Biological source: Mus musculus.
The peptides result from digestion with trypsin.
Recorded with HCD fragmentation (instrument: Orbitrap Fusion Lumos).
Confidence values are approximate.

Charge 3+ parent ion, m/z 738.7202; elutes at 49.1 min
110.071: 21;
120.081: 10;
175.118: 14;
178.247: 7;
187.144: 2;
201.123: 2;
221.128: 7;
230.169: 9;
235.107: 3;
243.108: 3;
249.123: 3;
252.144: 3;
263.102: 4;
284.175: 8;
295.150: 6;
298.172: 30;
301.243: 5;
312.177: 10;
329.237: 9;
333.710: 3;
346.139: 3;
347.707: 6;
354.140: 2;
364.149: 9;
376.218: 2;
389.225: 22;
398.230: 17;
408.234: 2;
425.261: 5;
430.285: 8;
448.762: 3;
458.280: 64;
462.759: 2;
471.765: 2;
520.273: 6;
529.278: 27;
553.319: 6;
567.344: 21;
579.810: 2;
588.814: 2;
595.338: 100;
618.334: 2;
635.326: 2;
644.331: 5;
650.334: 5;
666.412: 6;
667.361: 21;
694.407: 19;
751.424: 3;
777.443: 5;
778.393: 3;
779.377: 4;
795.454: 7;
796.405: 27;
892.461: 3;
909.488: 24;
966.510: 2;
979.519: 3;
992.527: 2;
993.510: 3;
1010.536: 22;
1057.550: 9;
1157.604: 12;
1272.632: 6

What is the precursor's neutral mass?
First m/z − 1.00728, then × 3: 2213.139 Da.

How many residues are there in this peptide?
A total of 16 residues.

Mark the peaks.
y1 +R 175.118
y2 +H 312.177
y3 +I 425.261
y4 +Q 553.319
y5 +N 667.361
y6 +E 796.405
y7 +L 909.488
y8 +T 1010.536
y9 +F 1157.604
y10 +N(deam) 1272.632
b1 +(tmt)-V 329.237
b2 +E 458.280
b3 +H 595.338
b3(2+) 298.172
b4 +V 694.407
b4(2+) 347.707
b5 +T 795.454
b5(2+) 398.230
b6(2+) +F 471.765
b7 +N(deam) 1057.550
b7(2+) 529.278
y2-NH3 295.150
y3-NH3 408.234
y5-NH3 650.334
y6-H2O 778.393
y6-NH3 779.377
y7-NH3 892.461
y8-H2O 992.527
y8-NH3 993.510
b5-H2O 777.443
b5-H2O(2+) 389.225
b6-H2O(2+) 462.759
b7-H2O(2+) 520.273
b9-H2O(2+) 644.331
a1 301.243
a2 430.285
a3 567.344
a4 666.412
internal-VT 201.123
internal-TF-CO 221.128
internal-FN(deam)-CO 235.107
internal-NQ 243.108
internal-TF 249.123
internal-FN(deam) 263.102
internal-TFN(deam)-H2O 346.139
internal-TFN(deam) 364.149
Imm-H 110.071
Imm-F 120.081
cleaved tag 230.169

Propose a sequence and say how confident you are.
#1 (tmt)-VEHVTFN(deam)FTLENQIHR	99%